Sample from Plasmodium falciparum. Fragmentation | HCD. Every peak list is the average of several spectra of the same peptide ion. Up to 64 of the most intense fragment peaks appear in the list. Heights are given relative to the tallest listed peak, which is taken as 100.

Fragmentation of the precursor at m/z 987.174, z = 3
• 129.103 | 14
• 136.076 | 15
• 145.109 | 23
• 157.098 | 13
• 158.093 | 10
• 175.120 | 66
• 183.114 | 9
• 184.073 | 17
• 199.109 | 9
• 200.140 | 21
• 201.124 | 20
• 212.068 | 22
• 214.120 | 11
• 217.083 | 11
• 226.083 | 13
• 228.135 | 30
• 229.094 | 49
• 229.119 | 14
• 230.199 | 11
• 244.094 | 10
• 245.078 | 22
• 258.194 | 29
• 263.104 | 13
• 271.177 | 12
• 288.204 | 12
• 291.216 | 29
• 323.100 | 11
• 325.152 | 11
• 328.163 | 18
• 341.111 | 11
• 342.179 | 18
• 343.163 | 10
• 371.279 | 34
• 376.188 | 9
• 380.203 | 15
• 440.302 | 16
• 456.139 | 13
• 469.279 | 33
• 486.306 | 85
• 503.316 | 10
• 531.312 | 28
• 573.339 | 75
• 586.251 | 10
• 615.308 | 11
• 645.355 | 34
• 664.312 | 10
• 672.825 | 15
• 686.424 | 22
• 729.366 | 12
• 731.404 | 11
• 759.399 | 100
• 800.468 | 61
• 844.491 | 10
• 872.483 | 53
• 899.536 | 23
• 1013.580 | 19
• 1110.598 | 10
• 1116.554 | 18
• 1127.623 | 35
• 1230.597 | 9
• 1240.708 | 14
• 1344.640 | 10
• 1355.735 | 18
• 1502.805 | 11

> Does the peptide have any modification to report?
Yes, the following: an iTRAQ 4-plex tag on the N-terminus and carbamidomethylation on C3.

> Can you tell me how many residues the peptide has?
It contains 24 residues.

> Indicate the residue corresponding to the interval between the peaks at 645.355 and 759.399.
The peaks are 114.044 apart, matching asparagine (N) with residue mass 114.043.

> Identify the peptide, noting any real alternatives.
{"(+144.10)-LLC(+57.02)NNIDENNLFDINNVNLSPTLR": "99%"}

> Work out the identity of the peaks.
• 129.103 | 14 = ?
• 136.076 | 15 = ?
• 145.109 | 23 = whole tag
• 157.098 | 13 = ?
• 158.093 | 10 = y1-17
• 175.120 | 66 = y1
• 183.114 | 9 = internal-LS-18
• 184.073 | 17 = ?
• 199.109 | 9 = internal-PT
• 200.140 | 21 = internal-NI-28
• 201.124 | 20 = internal-LS
• 212.068 | 22 = ?
• 214.120 | 11 = internal-NV
• 217.083 | 11 = internal-DE-28
• 226.083 | 13 = internal-EN-18
• 228.135 | 30 = internal-NI
• 229.094 | 49 = internal-NN
• 229.119 | 14 = internal-ID
• 230.199 | 11 = a1
• 244.094 | 10 = internal-EN
• 245.078 | 22 = internal-DE
• 258.194 | 29 = b1
• 263.104 | 13 = internal-FD
• 271.177 | 12 = y2-17
• 288.204 | 12 = y2
• 291.216 | 29 = ?
• 323.100 | 11 = ?
• 325.152 | 11 = ?
• 328.163 | 18 = internal-NNV
• 341.111 | 11 = ?
• 342.179 | 18 = internal-NNI
• 343.163 | 10 = internal-NID
• 371.279 | 34 = b2
• 376.188 | 9 = internal-LFD
• 380.203 | 15 = ?
• 440.302 | 16 = ?
• 456.139 | 13 = ?
• 469.279 | 33 = y4-17
• 486.306 | 85 = y4
• 503.316 | 10 = a3
• 531.312 | 28 = b3
• 573.339 | 75 = y5
• 586.251 | 10 = ?
• 615.308 | 11 = ?
• 645.355 | 34 = b4
• 664.312 | 10 = ?
• 672.825 | 15 = ?
• 686.424 | 22 = y6
• 729.366 | 12 = ?
• 731.404 | 11 = a5
• 759.399 | 100 = b5
• 800.468 | 61 = y7
• 844.491 | 10 = a6
• 872.483 | 53 = b6
• 899.536 | 23 = y8
• 1013.580 | 19 = y9
• 1110.598 | 10 = y10-17
• 1116.554 | 18 = b8
• 1127.623 | 35 = y10
• 1230.597 | 9 = b9
• 1240.708 | 14 = y11
• 1344.640 | 10 = b10
• 1355.735 | 18 = y12
• 1502.805 | 11 = y13

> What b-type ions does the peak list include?
b1, b2, b3, b4, b5, b6, b8, b9 and b10.

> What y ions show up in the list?
y1, y2, y4, y5, y6, y7, y8, y9, y10, y11, y12 and y13.

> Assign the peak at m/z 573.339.
The peak at m/z 573.339 is y5: the last 5 residues (SPTLR), charge 1+.